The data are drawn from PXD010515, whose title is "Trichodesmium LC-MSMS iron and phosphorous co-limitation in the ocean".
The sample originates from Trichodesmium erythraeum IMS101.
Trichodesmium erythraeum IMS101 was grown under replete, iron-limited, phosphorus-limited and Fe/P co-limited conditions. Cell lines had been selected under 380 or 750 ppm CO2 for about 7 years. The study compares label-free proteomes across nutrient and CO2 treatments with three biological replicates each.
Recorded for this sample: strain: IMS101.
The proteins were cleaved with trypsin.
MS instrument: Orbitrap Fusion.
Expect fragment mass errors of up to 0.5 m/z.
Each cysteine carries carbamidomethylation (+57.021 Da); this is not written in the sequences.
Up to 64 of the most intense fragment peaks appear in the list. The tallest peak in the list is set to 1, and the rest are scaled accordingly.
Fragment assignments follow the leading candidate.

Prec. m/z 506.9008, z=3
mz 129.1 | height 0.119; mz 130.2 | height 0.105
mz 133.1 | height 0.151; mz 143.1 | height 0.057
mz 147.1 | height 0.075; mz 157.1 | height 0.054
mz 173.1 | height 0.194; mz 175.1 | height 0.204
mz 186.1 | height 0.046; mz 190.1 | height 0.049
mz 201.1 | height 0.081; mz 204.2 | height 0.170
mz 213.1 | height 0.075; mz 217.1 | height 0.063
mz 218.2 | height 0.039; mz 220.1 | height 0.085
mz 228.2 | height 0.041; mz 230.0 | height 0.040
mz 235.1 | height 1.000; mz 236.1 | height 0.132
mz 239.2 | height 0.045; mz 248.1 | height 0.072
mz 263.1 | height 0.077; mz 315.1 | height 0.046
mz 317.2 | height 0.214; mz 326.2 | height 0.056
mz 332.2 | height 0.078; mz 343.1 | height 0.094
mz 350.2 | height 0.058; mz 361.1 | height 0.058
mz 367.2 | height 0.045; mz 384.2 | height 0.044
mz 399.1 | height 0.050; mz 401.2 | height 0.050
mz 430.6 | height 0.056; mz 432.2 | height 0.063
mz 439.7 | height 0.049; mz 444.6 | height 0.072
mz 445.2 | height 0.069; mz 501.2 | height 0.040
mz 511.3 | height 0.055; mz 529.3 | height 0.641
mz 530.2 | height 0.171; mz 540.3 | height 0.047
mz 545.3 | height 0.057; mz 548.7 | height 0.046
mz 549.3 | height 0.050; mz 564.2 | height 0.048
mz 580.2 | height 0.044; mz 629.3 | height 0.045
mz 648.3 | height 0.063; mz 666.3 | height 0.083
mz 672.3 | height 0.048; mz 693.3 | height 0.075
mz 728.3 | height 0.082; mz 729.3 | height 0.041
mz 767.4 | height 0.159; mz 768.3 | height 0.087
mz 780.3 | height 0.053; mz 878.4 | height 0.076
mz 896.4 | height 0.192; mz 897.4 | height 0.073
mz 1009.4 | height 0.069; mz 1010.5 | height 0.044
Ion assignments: 147.1: y1, 204.2: y2, 317.2: y3, 432.2: y4, 529.3: y5, 666.3: y6, 767.4: y7, 384.2: y7^2, 896.4: y8, 1009.4: y9, 548.7: y10^2, 263.1: b2, 129.1: y1-H2O, 186.1: y2-H2O, 511.3: y5-H2O, 648.3: y6-H2O, 878.4: y8-H2O, 235.1: a2, 530.2: y5 isotope, 768.3: y7 isotope, 897.4: y8 isotope, 1010.5: y9 isotope
Ranked matches:
#1 DFCSLETHPDIGK, probability 0.99
Chemical formula: C65H99N17O23S
Calculated monoisotopic mass: 1517.6820 Da
Precursor error: -1.0 ppm
Explained intensity: 55%
Bonds covered: 11 of 12
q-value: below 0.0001
Protein's organism: Trichodesmium erythraeum
Measured neutral mass: 1517.681 Da
Stretches of unproven order: D1-F2